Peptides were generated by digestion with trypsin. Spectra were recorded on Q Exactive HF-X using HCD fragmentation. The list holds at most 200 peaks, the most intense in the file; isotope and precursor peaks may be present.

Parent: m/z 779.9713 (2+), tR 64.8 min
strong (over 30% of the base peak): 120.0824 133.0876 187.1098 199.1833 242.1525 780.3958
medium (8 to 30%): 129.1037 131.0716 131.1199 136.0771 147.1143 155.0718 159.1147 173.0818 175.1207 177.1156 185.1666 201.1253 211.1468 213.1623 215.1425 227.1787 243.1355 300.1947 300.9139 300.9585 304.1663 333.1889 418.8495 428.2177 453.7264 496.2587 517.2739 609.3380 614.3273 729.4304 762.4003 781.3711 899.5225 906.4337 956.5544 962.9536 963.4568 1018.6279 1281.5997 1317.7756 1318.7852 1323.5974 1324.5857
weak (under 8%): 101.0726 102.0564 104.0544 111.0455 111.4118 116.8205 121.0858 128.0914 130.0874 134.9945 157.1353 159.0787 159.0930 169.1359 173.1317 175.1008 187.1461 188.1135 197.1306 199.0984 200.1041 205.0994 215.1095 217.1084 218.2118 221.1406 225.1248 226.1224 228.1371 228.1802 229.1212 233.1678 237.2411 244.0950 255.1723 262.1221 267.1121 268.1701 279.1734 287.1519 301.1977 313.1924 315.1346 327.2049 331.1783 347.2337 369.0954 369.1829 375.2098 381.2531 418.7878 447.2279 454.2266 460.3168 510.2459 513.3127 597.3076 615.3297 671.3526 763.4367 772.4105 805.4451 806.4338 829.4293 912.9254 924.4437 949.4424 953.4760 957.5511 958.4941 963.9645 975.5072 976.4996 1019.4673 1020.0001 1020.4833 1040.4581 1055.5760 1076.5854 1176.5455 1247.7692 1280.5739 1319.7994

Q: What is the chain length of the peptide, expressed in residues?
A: 14 residues.

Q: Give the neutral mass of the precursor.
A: The value is 1557.928 Da, the product of (m/z − 1.00728) and 2.

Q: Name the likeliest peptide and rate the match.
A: LQADLAQFVILTVK, 99%

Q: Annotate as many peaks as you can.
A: 101.07 -> imm Q, 120.08 -> imm F, 121.09 -> imm F iso1, 129.10 -> y1-H2O, 130.09 -> y1-NH3, 147.11 -> y1, 225.12 -> b2-NH3, 242.15 -> b2, 313.19 -> b3, 347.23 -> y3, 428.22 -> b4, 460.32 -> y4, 1018.63 -> y9, 1317.78 -> y12, 1318.79 -> y12 iso1, 1319.80 -> y12 iso2